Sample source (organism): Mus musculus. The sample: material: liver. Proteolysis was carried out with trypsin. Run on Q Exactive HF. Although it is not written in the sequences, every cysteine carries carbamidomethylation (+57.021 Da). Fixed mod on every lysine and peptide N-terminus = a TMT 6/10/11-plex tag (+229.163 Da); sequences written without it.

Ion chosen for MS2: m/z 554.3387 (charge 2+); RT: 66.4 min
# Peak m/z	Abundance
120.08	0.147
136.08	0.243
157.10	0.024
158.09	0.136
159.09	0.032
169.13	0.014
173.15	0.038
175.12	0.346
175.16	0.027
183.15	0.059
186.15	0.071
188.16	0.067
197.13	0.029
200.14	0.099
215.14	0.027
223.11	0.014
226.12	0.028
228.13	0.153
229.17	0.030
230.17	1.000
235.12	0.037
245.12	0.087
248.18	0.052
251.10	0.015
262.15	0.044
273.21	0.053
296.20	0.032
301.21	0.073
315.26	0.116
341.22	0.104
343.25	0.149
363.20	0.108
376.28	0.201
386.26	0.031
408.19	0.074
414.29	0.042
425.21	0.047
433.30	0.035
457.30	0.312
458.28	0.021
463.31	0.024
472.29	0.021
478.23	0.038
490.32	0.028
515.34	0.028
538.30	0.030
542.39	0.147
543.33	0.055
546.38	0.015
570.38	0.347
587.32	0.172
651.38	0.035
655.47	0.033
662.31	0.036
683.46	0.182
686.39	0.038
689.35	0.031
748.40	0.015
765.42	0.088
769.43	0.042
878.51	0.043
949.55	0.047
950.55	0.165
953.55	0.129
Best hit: INLIYSR
Assignment confidence: confident
Other possibilities: nothing close
Theoretical neutral mass: 1106.6651 Da | Precursor mass error: -2.0 ppm | Intensity explained: 59% | Cleavages seen: 6 of 6 | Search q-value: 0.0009 | Protein's organism: Mus musculus
Peak assignments:
Imm-Y 136.08
y_1-NH3 158.09
y_1 175.12
intact tag 230.17
y_2-NH3 245.12
y_2 262.15
a_1 315.26
NLI internal 341.22
b_1 343.25
y_3-NH3 408.19
y_3 425.21
b_2 457.30
y_4 538.30
a_3 542.39
b_3 570.38
y_5 651.38
a_4 655.47
b_4 683.46
y_6-NH3 748.40
y_6 765.42